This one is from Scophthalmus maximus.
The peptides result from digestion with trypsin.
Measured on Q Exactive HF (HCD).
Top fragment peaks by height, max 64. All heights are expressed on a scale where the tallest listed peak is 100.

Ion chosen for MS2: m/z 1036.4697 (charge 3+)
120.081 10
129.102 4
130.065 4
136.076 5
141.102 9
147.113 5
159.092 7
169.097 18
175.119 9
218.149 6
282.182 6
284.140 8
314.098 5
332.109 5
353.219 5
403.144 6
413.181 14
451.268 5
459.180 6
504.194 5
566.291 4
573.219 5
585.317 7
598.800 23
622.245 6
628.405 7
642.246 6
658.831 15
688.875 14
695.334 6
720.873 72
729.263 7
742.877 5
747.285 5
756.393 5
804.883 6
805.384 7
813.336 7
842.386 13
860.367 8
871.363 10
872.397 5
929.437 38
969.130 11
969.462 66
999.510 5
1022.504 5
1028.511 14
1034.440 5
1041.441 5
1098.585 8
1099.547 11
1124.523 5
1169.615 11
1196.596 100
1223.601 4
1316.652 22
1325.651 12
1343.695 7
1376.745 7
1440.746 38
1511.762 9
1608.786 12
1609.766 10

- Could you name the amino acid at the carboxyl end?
  Arginine (R).

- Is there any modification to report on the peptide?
  No, nothing to report.

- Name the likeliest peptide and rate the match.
  DSEATSSSIYTQNDPWEPAVSFEDYIR
Est. probability: 90%

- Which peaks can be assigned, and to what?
  120.081 (imm. F); 136.076 (imm. Y); 159.092 (imm. W); 175.119 (y1); 314.098 (b3-H2O); 332.109 (b3); 403.144 (b4); 413.181 (internal-PWE); 451.268 (y3); 459.180 (internal-TQND); 504.194 (b5); 566.291 (y4); 573.219 (b6-H2O); 598.800 (y10++); 695.334 (y5); 747.285 (b8-H2O); 804.883 (y13++); 805.384 (y13++ isotope); 860.367 (b9-H2O); 929.437 (y7); 1028.511 (y8); 1041.441 (b10); 1099.547 (y9); 1196.596 (y10); 1325.651 (y11); 1608.786 (y13)
Looks chimeric with: LIGDPNLEFVAM[Oxidation]PALAPPEVQM[Oxidation]DPTLVAK (3+), giving 147.113 (y1); 218.149 (y2); 628.405 (y6); 999.510 (b9); 1098.585 (b10); 1169.615 (b11); 1316.652 (b12); 1343.695 (y12); 1440.746 (y13)